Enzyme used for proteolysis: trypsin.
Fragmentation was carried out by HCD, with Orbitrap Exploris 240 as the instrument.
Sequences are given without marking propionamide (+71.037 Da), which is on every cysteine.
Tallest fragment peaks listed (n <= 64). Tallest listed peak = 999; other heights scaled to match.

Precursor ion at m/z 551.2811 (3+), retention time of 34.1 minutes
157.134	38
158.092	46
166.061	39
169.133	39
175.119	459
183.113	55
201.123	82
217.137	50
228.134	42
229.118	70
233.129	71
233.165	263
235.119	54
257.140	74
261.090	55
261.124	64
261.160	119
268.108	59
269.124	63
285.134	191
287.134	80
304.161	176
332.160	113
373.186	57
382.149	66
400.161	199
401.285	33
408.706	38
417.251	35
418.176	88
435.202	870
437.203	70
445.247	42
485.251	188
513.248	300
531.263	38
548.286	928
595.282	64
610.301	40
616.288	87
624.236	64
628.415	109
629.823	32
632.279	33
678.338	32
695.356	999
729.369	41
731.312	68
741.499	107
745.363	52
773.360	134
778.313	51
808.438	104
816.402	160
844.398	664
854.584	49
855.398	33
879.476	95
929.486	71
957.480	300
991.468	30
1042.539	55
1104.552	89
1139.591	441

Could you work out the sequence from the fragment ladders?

The precursor at m/z 551.2811 with charge 3+ has a neutral mass of 1650.821 Da.

y ladder from the C-terminus, baseline water + proton = 19.018:
y1 175.119: +156.101 = R
y2 304.161: +129.042 = E
y3 435.202: +131.041 = M
y4 548.286: +113.084 = L/I
y5 695.356: +147.070 = F
y6 808.438: +113.082 = L/I
y7 879.476: +71.038 = A
y8 1042.539: +163.063 = Y
y9 1139.591: +97.052 = P
What remains between the final y ion and the whole peptide (MH+)? 512.24 = a stretch that the mass alone does not identify

Here is the b series, read from the N-terminus and starting from a proton (1.007):
b2 229.118: +228.111 = a gap that fits D + L/I, or E + V, or M + P (order open)
b4 513.248: +284.130 = a gap that fits F + H (order open)
b5 610.301: +97.053 = P
b6 773.360: +163.059 = Y
b7 844.398: +71.038 = A
b8 957.480: +113.082 = L/I
b9 1104.552: +147.072 = F

Result: <228.111><284.130>PYALFLMER, incomplete where a mass is shown. I and L are not distinguished.

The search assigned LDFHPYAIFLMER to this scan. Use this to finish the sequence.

LD accounts for the 228.111 gap (calc. 228.111).
FH accounts for the 284.130 gap (calc. 284.127).
The whole peptide comes to 1650.823 Da, against 1650.821 measured.

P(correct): 99%
Interpreted peaks: y1 at 175.119 | y2 at 304.161 | y3 at 435.202 | y4 at 548.286 | y5 at 695.356 | y6 at 808.438 | y7 at 879.476 | y8 at 1042.539 | y9 at 1139.591 | b2 at 229.118 | b4 at 513.248 | b5 at 610.301 | b6 at 773.360 | b7 at 844.398 | b8 at 957.480 | b9 at 1104.552 | y1-NH3 at 158.092 | y2-NH3 at 287.134 | y3-NH3 at 418.176 | y4-NH3 at 531.263 | y10-H2O^2+ at 629.823 | a2 at 201.123 | a4 at 485.251 | a6 at 745.363 | a7 at 816.402 | a8 at 929.486 | internal PY-CO at 233.129 | internal IF-CO at 233.165 | internal HP at 235.119 | internal FH-CO at 257.140 | internal ME at 261.090 | internal PY at 261.124 | internal IF at 261.160 | internal FH at 285.134 | internal PYA at 332.160 | internal DFH at 400.161 | internal PYAI at 445.247
Another precursor seems to contribute: HDADGQATLLNLLLR (3+, m/z 550.64): y3 at 401.285 | b6 at 624.236 | y5 at 628.415 | y6 at 741.499 | y7 at 854.584